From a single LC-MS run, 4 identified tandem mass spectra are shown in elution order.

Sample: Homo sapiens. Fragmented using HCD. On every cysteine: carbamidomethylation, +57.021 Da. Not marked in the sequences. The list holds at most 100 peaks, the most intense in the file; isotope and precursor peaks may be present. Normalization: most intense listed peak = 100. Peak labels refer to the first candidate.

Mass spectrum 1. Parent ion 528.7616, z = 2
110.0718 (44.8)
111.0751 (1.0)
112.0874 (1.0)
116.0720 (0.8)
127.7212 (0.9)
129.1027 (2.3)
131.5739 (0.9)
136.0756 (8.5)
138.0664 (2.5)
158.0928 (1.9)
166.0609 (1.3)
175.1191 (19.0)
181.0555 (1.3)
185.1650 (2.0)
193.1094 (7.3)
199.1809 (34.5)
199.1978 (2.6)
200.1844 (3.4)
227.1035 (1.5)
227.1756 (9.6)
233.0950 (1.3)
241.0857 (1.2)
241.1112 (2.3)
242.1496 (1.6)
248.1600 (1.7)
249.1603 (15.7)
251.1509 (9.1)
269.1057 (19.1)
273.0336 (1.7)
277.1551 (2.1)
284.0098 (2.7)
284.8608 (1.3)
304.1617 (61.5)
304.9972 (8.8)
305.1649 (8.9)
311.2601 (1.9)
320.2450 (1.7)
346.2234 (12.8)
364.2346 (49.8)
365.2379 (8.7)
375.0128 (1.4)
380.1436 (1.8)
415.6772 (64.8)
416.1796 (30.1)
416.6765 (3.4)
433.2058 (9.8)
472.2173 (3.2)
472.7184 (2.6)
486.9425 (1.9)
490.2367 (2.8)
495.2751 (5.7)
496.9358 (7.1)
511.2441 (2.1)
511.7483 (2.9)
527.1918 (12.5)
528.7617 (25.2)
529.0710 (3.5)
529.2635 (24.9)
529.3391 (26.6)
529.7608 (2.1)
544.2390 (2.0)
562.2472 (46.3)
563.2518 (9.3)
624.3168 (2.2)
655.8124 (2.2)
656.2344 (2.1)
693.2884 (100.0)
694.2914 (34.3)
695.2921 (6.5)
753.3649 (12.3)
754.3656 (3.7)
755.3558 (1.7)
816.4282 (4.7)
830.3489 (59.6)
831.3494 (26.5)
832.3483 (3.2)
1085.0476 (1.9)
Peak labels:
y1 +R: 175.1191
y2 +E: 304.1617
y3 +E: 433.2058
y4 +E: 562.2472
y5 +M: 693.2884
y6 +H: 830.3489
y6²⁺: 415.6772
y7²⁺ +L: 472.2173
b2 +LL: 227.1756
b3 +H: 364.2346
b4 +M: 495.2751
b5 +E: 624.3168
b6 +E: 753.3649
y1-NH3: 158.0928
y4-H2O: 544.2390
b3-H2O: 346.2234
a2: 199.1809
precursor²⁺: 528.7617
internal HM-CO: 241.1112
internal LH: 251.1509
internal HM: 269.1057
internal HMEE: 527.1918
H immonium: 110.0718
R-NH3 immonium: 112.0874
H immonium 13C: 111.0751
a2 13C: 200.1844
y2 13C: 305.1649
b3 13C: 365.2379
y6²⁺ 13C: 416.1796
y7²⁺ 13C: 472.7184
precursor²⁺ 13C: 529.2635
precursor²⁺ 13C2: 529.7608
y4 13C: 563.2518
y5 13C: 694.2914
y5 13C2: 695.2921
b6 13C: 754.3656
y6 13C: 831.3494
y6 13C2: 832.3483
Leading candidate: LLHMEEER (confident)

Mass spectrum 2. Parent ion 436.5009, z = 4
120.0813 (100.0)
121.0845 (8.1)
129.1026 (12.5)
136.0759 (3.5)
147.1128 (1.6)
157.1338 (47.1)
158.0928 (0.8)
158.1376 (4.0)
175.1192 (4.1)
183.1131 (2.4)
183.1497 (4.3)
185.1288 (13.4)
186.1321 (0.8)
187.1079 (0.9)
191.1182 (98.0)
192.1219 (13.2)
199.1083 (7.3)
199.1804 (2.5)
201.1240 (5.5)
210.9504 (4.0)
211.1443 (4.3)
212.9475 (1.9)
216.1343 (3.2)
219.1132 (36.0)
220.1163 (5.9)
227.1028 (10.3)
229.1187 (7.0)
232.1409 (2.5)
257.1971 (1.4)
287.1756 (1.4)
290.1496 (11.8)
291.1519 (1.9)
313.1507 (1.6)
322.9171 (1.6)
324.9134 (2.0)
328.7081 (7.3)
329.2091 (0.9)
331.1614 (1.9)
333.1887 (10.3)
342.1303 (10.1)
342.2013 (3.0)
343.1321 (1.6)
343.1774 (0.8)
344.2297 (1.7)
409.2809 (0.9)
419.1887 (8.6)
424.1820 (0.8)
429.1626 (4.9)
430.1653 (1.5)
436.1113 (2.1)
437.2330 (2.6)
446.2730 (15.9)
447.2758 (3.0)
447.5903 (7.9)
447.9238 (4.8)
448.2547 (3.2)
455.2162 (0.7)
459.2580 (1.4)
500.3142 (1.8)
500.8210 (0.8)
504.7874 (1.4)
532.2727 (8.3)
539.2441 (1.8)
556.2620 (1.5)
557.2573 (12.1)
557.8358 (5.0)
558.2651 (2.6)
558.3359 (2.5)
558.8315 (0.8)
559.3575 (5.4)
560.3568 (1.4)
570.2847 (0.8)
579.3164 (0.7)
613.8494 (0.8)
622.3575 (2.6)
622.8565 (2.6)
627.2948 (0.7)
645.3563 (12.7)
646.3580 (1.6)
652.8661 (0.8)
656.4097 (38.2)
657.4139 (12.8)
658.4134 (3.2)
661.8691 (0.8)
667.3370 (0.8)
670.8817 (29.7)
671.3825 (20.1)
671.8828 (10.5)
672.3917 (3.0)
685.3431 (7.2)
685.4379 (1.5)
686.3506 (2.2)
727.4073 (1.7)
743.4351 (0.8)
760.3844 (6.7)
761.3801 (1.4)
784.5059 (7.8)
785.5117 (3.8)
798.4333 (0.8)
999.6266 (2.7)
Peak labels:
y1 +R: 175.1192
y2 +G: 232.1409
y3 +T: 333.1887
y4 +L: 446.2730
y5 +L: 559.3575
y6 +P: 656.4097
y6²⁺: 328.7081
y7 +K: 784.5059
y9 +SK: 999.6266
y10²⁺ +D: 557.8358
y11²⁺ +E: 622.3575
y12²⁺ +P: 670.8817
y12³⁺: 447.5903
b2 +AF: 219.1132
b3 +A: 290.1496
y1-NH3: 158.0928
a2: 191.1182
internal AL-CO: 157.1338
internal LP-CO: 183.1497
internal AL: 185.1288
internal PE-CO: 199.1083
internal LP: 211.1443
internal SK: 216.1343
internal PE: 227.1028
internal KK: 257.1971
internal DSK-H2O: 313.1507
internal DSK: 331.1614
internal PED: 342.1303
internal SKK: 344.2297
internal PEDS: 429.1626
internal LPED: 455.2162
internal DSKK: 459.2580
internal PEDSK: 557.2573
F immonium: 120.0813
F immonium 13C: 121.0845
internal AL-CO 13C: 158.1376
internal AL 13C: 186.1321
a2 13C: 192.1219
b2 13C: 220.1163
b3 13C: 291.1519
y6²⁺ 13C: 329.2091
internal PED 13C: 343.1321
internal PEDS 13C: 430.1653
y4 13C: 447.2758
y12³⁺ 13C: 447.9238
y12³⁺ 13C2: 448.2547
internal PEDSK 13C: 558.2651
y10²⁺ 13C: 558.3359
y5 13C: 560.3568
y11²⁺ 13C: 622.8565
y6 13C: 657.4139
y6 13C2: 658.4134
y12²⁺ 13C: 671.3825
y12²⁺ 13C2: 671.8828
y7 13C: 785.5117
Leading candidate: AFALPEDSKKPLLTGR (confident)

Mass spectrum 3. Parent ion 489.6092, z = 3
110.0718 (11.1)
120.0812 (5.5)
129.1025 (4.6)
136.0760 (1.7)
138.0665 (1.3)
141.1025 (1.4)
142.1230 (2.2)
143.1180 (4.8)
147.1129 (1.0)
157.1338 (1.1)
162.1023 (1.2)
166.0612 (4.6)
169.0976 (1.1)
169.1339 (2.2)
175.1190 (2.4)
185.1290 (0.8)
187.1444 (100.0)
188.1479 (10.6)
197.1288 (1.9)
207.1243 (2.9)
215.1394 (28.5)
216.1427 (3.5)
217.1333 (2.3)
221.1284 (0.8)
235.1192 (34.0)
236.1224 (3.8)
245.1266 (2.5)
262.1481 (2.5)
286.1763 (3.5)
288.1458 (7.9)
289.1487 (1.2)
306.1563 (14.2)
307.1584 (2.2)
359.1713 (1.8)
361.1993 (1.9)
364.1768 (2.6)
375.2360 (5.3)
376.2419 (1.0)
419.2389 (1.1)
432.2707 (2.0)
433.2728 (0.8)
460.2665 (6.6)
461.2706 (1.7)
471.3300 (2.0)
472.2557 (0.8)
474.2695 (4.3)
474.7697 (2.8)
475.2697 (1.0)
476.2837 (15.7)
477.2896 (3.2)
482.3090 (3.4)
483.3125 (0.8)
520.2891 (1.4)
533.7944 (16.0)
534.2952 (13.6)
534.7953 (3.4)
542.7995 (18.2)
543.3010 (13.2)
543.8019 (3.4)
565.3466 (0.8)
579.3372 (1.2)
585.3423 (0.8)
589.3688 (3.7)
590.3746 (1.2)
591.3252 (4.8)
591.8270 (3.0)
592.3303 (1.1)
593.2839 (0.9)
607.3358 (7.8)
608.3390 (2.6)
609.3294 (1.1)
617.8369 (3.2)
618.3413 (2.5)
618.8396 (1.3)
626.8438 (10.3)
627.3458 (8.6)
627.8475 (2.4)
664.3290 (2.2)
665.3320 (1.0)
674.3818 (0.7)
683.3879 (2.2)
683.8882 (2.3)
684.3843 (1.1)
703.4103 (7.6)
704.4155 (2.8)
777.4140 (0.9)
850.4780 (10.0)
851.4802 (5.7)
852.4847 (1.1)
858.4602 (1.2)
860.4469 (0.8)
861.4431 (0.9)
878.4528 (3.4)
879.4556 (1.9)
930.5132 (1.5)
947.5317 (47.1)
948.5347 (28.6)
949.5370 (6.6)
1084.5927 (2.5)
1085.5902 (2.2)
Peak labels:
y1 +R: 175.1190
y2 +S: 262.1481
y3 +I: 375.2360
y4 +T: 476.2837
y5 +I: 589.3688
y6 +N: 703.4103
y7 +F: 850.4780
y8 +P: 947.5317
y8²⁺: 474.2695
y9 +H: 1084.5927
y9²⁺: 542.7995
y10²⁺ +P: 591.3252
y11²⁺ +A: 626.8438
y12²⁺ +L: 683.3879
b2 +TL: 215.1394
b3 +A: 286.1763
b5 +PH: 520.2891
b8 +PFN: 878.4528
y2-NH3: 245.1266
y8-NH3: 930.5132
y9-H2O²⁺: 533.7944
y11-H2O²⁺: 617.8369
y12-H2O²⁺: 674.3818
b2-H2O: 197.1288
b8-H2O: 860.4469
a2: 187.1444
internal AP-CO: 141.1025
internal LA-CO: 157.1338
internal AP: 169.0976
internal LA: 185.1290
internal PH-CO: 207.1243
internal PH: 235.1192
internal APH: 306.1563
internal PFN: 359.1713
internal LAPH: 419.2389
internal PFNI: 472.2557
internal PHPFN: 593.2839
H immonium: 110.0718
F immonium: 120.0812
a2 13C: 188.1479
b2 13C: 216.1427
internal PH 13C: 236.1224
internal APH 13C: 307.1584
y3 13C: 376.2419
y8²⁺ 13C: 474.7697
y8²⁺ 13C2: 475.2697
y4 13C: 477.2896
y9-H2O²⁺ 13C: 534.2952
y9-H2O²⁺ 13C2: 534.7953
y9²⁺ 13C: 543.3010
y9²⁺ 13C2: 543.8019
y5 13C: 590.3746
y10²⁺ 13C: 591.8270
y10²⁺ 13C2: 592.3303
y11-H2O²⁺ 13C: 618.3413
y11-H2O²⁺ 13C2: 618.8396
y11²⁺ 13C: 627.3458
y11²⁺ 13C2: 627.8475
y12²⁺ 13C: 683.8882
y12²⁺ 13C2: 684.3843
y6 13C: 704.4155
y7 13C: 851.4802
y7 13C2: 852.4847
b8-H2O 13C: 861.4431
b8 13C: 879.4556
y8 13C: 948.5347
y8 13C2: 949.5370
y9 13C: 1085.5902
Leading candidate: TLAPHPFNITISR (confident)

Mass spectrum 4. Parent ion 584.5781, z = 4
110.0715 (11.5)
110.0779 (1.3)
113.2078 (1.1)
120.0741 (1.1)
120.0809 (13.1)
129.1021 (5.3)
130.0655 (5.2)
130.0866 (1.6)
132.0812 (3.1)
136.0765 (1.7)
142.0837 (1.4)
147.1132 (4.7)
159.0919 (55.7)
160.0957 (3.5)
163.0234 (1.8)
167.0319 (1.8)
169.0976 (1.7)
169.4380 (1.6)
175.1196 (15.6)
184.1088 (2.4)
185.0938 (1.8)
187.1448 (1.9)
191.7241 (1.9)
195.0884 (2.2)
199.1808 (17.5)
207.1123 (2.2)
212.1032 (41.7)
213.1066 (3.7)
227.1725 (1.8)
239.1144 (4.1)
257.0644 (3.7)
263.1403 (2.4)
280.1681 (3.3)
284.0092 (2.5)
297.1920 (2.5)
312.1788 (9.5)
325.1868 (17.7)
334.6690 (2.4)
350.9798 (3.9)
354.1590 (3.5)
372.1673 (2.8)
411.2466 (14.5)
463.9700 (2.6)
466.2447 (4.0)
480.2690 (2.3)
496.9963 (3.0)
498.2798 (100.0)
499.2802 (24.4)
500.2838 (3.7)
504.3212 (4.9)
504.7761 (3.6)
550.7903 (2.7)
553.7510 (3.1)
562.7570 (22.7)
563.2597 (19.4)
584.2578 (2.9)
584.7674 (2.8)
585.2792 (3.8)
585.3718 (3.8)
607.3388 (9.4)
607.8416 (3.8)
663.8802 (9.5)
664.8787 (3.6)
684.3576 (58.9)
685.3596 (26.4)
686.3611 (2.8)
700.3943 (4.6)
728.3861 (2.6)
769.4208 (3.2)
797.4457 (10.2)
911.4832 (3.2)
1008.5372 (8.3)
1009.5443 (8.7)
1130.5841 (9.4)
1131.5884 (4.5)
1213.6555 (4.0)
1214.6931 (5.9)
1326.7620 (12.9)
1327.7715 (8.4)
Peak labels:
y1 +R: 175.1196
y2 +H: 312.1788
y3 +V: 411.2466
y4 +S: 498.2798
y5 +W: 684.3576
y6 +L: 797.4457
y7 +N: 911.4832
y8 +P: 1008.5372
y8²⁺: 504.7761
b11: 1214.6931
y4-H2O: 480.2690
internal PN-CO: 184.1088
internal PN: 212.1032
internal LPN: 325.1868
H immonium: 110.0715
Y immonium: 136.0765
W immonium: 159.0919
W immonium 13C: 160.0957
internal PN 13C: 213.1066
y4 13C: 499.2802
y4 13C2: 500.2838
y5 13C: 685.3596
y5 13C2: 686.3611
y8 13C: 1009.5443
Leading candidate: [+42.0106]-QGYTIPKGTLILPNLWSVHR (probable)